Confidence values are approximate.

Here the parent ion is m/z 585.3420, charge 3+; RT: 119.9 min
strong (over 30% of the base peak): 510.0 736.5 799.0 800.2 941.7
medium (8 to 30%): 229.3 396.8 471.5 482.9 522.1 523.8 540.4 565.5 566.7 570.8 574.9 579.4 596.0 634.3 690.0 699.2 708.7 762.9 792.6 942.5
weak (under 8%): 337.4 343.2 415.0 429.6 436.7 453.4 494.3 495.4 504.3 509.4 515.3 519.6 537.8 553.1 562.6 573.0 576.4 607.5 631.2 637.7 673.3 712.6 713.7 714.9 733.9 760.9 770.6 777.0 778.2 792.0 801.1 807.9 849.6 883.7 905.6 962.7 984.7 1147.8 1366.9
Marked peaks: none
Match: no reliable match
Precursor neutral mass: 1753.004 Da

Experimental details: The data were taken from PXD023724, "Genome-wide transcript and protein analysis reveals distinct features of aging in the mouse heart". This one is from Mus musculus. Experimental condition: strain: Diversity Outbred; material: heart; mixed in run: 10 mice of ages 6, 12 and 18 months, both sexes. Digestion enzyme: trypsin. MS2 spectra: CID, acquired on Orbitrap Fusion. Expect fragment mass errors of up to 0.5 m/z.